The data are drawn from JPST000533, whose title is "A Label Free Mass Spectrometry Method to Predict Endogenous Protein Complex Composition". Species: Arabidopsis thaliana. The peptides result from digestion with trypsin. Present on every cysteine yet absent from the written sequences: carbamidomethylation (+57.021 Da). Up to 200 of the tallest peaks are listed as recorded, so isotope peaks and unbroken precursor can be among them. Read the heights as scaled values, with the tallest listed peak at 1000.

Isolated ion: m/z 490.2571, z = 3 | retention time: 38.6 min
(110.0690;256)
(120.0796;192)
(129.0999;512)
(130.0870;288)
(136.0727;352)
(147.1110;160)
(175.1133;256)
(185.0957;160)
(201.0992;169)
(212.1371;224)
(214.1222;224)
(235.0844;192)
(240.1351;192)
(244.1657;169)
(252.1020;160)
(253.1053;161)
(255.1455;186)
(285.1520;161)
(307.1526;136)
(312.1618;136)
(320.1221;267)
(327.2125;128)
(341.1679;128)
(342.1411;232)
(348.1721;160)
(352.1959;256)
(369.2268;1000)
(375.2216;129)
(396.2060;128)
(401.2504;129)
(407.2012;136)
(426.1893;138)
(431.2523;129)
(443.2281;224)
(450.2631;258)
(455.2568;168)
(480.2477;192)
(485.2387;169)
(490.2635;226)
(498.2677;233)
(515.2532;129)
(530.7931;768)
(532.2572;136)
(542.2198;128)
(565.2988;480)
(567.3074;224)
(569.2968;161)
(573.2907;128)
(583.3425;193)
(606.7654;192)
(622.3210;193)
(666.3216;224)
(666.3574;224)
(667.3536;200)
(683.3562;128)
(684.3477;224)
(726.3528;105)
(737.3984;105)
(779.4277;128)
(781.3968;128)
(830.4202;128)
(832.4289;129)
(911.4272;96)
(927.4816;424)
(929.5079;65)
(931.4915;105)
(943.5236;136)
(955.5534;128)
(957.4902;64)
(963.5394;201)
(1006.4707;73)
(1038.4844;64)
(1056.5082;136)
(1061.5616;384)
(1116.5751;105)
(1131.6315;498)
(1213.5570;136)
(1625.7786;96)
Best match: VNAKEPFNAEPPR - secure, 99%
Elemental formula: C65H101N19O20; Calculated monoisotopic mass: 1467.7470 Da; Error: +1.7 ppm; Matched intensity: 27%; Backbone bonds with an ion: 9 of 12; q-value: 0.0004; Protein match: Sulfite oxidase (SOX, Q9S850); Precursor neutral mass: 1467.749 Da
What each peak is:
ion	m/z
y3 +PPR	369.2268
y4 +E	498.2677
y5 +A	569.2968
y6 +N	683.3562
y7 +F	830.4202
y8 +P	927.4816
y9 +E	1056.5082
b2 +VN	214.1222
b3 +A	285.1520
y2-NH3	255.1455
y3-NH3	352.1959
y4-H2O	480.2477
y6-NH3	666.3216
y7-NH3(2+)	407.2012
y9-H2O	1038.4844
b6-NH3	622.3210
int. NAKE	443.2281
Imm-F	120.0796